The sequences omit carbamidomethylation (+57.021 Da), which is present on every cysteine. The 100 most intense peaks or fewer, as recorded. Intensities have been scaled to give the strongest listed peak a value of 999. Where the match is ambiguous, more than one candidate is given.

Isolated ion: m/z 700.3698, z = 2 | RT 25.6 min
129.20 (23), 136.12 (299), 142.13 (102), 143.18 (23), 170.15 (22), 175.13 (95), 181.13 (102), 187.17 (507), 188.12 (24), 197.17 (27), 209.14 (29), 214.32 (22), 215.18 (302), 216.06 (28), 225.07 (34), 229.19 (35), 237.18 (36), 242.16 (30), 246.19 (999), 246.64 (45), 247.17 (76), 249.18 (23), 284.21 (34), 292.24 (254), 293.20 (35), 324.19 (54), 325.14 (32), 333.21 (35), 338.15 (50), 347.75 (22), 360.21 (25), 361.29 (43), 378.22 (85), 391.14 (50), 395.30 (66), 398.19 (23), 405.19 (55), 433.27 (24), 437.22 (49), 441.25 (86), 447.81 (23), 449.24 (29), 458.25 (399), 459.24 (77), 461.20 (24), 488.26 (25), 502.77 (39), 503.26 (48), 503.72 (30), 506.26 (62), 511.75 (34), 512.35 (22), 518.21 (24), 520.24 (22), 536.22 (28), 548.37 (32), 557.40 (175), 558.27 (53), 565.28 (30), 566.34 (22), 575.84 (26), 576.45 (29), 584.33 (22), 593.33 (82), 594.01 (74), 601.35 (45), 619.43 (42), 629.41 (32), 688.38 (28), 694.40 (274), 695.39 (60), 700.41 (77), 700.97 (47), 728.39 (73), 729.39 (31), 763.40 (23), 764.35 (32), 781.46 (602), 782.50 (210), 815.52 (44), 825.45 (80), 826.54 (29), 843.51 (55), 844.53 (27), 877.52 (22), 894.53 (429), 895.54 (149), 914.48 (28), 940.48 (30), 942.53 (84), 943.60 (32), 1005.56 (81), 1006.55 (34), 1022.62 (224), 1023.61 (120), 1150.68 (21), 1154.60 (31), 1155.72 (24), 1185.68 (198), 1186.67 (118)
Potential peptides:
#1 TLYQLSHVPDAR (99%)
Modified residues: none; Formula: C62H98N18O19; Theoretical neutral mass: 1398.7256 Da; Precursor error: -0.4 ppm; Backbone bonds with an ion: 10 of 11; From protein: Rhodanese domain-containing protein (CHLRE_01g028950v5, A0A2K3E6L6); Residues: 63-74; Observed mass: 1398.725 Da
Labelled peaks:
| m/z | ion |
|---|---|
| 136.12 | Imm-Y |
| 175.13 | y1 |
| 187.17 | a2 |
| 197.17 | b2-H2O |
| 215.18 | b2 |
| 229.19 | y2-NH3 |
| 246.19 | y2 |
| 360.21 | b3-H2O |
| 361.29 | y3 |
| 378.22 | b3 |
| 441.25 | y4-NH3 |
| 458.25 | y4 |
| 459.24 | y4 13C |
| 488.26 | b4-H2O |
| 506.26 | b4 |
| 557.40 | y5 |
| 558.27 | y5 13C |
| 593.33 | y10^2+ |
| 601.35 | b5-H2O |
| 619.43 | b5 |
| 688.38 | b6-H2O |
| 694.40 | y6 |
| 695.39 | y6 13C |
| 763.40 | y7-H2O |
| 781.46 | y7 |
| 782.50 | y7 13C |
| 815.52 | a7 |
| 825.45 | b7-H2O |
| 843.51 | b7 |
| 844.53 | b7 13C |
| 877.52 | y8-NH3 |
| 894.53 | y8 |
| 895.54 | y8 13C |
| 942.53 | b8 |
| 943.60 | b8 13C |
| 1005.56 | y9-NH3 |
| 1006.55 | y9-NH3 13C |
| 1022.62 | y9 |
| 1023.61 | y9 13C |
| 1154.60 | b10 |
| 1155.72 | b10 13C |
| 1185.68 | y10 |
| 1186.67 | y10 13C |

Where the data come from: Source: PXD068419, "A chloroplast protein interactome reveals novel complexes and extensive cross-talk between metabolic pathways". Taxon: Chlamydomonas reinhardtii. Recorded for this sample: material: cells; genotype: expressing Venus-3xFLAG-tagged chloroplast protein; treatment: anti-FLAG affinity purification; medium: TP medium, air bubbling, 150 umol photons m-2 s-1 light; extract: FLAG pull-down eluate, in-gel tryptic digest. The sample was digested using trypsin. The instrument in this experiment was Orbitrap Fusion Lumos. Low-resolution MS/MS; allow 0.5 m/z on fragment masses.